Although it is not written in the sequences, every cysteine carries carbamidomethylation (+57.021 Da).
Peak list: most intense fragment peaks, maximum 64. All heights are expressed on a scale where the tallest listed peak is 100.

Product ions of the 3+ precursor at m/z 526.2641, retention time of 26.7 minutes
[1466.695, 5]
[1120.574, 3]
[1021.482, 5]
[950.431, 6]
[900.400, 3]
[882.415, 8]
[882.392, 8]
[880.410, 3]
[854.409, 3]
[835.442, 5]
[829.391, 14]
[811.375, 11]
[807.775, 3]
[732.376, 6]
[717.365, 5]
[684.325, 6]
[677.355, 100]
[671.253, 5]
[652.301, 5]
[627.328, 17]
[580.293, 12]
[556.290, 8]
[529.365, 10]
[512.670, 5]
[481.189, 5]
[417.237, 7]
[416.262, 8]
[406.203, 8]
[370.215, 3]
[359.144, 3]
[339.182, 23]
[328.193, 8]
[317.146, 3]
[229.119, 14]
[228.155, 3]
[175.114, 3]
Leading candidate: VEVEVADSAPYEIR
ID confidence: near certain
Modifications: none | Calculated mass: 1575.7781 Da | Precursor mass error: -4.8 ppm | Matched intensity: 72% | Bond coverage: 11 of 13
Ion assignments:
y1	175.114
y3	417.237
y4	580.293
y5	677.355
y5(2+)	339.182
y7	835.442
y8	950.431
y9	1021.482
y10	1120.574
b2	229.119
b3	328.193
b5	556.290
b6	627.328
b8	829.391
b9	900.400
b8-H2O	811.375
b9-H2O	882.415

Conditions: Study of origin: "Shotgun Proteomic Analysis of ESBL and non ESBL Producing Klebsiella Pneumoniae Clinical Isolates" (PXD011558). This sample is of Klebsiella pneumoniae subsp. pneumoniae KP5-1 origin. Shotgun proteomics of clinical Klebsiella pneumoniae isolates, comparing isolates that produce extended-spectrum beta-lactamase (ESBL) with non-producers. The protease here was trypsin. Instrument for these spectra: TripleTOF 5600.